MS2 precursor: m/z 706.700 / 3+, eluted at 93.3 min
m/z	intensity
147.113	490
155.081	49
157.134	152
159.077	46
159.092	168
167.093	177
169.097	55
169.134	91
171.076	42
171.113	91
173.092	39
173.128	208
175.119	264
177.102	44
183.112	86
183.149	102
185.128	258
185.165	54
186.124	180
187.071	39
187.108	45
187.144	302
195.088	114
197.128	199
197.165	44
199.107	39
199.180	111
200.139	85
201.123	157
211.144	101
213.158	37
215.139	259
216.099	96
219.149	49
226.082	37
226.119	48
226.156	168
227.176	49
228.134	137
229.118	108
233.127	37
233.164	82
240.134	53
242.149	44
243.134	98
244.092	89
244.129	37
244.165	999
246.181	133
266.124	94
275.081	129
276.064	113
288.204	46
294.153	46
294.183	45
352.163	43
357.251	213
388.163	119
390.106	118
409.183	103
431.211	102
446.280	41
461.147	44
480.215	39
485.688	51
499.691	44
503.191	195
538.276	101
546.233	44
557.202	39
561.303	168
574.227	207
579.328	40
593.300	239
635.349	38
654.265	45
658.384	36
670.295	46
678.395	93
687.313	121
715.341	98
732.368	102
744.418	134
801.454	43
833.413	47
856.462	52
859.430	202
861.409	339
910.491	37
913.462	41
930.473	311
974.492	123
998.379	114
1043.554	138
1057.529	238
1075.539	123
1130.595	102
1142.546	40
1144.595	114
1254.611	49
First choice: [Carbamidomethyl]-KFLDGNELTLADC[Carbamidomethyl]NLLPK (prob. 0.75); or K[Carbamidomethyl]FLDGNELTLADC[Carbamidomethyl]NLLPK (prob. 0.15)
Same sequence; the site is what is uncertain.
Observed mass: 2117.078 Da
Fragment assignments (first sequence): 244.165 is y2 | 147.113 is y1 | 861.409 is b7 | 930.473 is y8 | 1057.529 is b9-H2O | 357.251 is y3 | 859.430 is y7 | 503.191 is int DC[Carbamidomethyl]NL | 186.124 is b1 | 561.303 is b4 | 226.156 is y2-H2O | 1043.554 is y9 | 744.418 is y6 | 1075.539 is b9 | 974.492 is b8 | 388.163 is int C[Carbamidomethyl]NL | 390.106 is int DC[Carbamidomethyl]N | 1144.595 is y10 | 431.211 is b7 2+ | 732.368 is b6 | 538.276 is b9 2+ | 715.341 is b6-NH3 | 833.413 is a7 | 461.147 is int ADC[Carbamidomethyl]N | 446.280 is b3

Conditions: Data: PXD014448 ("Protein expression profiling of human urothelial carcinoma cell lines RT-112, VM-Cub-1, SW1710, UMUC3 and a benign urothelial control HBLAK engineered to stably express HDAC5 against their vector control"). Material from Homo sapiens was analysed. Sample details: strain: UM-UC-3; material: cultured cells; genotype: empty vector control; health: urothelial carcinoma; medium: DMEM GlutaMAX with 10% fetal calf serum. Enzymatic digestion was performed using trypsin. MS instrument: Q Exactive | fragmentation: HCD.